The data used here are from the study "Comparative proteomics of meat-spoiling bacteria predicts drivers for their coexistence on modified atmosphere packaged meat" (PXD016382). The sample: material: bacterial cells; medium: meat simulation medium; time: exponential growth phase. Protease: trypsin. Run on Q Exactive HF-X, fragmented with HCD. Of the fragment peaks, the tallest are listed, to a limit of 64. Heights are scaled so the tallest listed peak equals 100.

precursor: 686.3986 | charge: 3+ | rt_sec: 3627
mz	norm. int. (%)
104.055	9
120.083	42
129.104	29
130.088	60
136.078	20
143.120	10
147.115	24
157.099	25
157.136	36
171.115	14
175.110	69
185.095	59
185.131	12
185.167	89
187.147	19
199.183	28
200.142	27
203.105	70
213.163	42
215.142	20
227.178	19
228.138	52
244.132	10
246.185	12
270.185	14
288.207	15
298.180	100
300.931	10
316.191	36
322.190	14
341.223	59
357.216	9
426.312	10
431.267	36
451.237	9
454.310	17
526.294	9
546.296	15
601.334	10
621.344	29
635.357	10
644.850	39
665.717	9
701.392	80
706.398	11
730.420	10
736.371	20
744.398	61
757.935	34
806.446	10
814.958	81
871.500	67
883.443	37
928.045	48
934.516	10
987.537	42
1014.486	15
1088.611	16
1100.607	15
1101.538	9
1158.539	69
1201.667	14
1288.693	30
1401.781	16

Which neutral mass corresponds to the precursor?
2056.174 Da, where the mass equals 3 times (m/z − 1.00728).

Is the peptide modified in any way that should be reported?
Yes. Modification(s): deamidation on N15.

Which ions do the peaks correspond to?
129.104 y(1)-H2O; 130.088 y(1)-NH3; 147.115 y(1); 175.110 a(2); 185.095 b(2)-H2O; 187.147 internal-TL-CO; 199.183 internal-LL-CO; 200.142 internal-LN-CO; 203.105 b(2); 215.142 internal-TL; 227.178 internal-LL; 228.138 internal-LN; 244.132 internal-DK; 246.185 y(2); 298.180 b(3)-H2O; 316.191 b(3); 341.223 internal-LLN; 357.216 y(3)-NH3; 431.267 y(4); 454.310 internal-LLNI; 526.294 b(5)-NH3; 546.296 y(5); 601.334 y(11)(2+); 644.850 y(12)(2+); 701.392 y(13)(2+); 744.398 y(7); 757.935 y(14)(2+); 806.446 y(15)-NH3(2+); 814.958 y(15)(2+); 871.500 y(16)(2+); 928.045 y(17)(2+); 1100.607 y(10); 1201.667 y(11); 1288.693 y(12); 1401.781 y(13)

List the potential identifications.
1) TTLLNILSTIDKPTN[Deamidated]GQVK	99%

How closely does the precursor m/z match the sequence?
The error is +15.7 ppm, given a calculated m/z of 686.3878.

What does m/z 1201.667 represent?
The signal at m/z 1201.667 corresponds to y(11), namely the last 11 residues (TIDKPTNGQVK), charge 1+.

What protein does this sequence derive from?
ABC transporter ATP-binding protein (CKN69_08235, A0A2R7ZZB0, Carnobacterium divergens), residues 48 to 66 (shared; other genes: 1).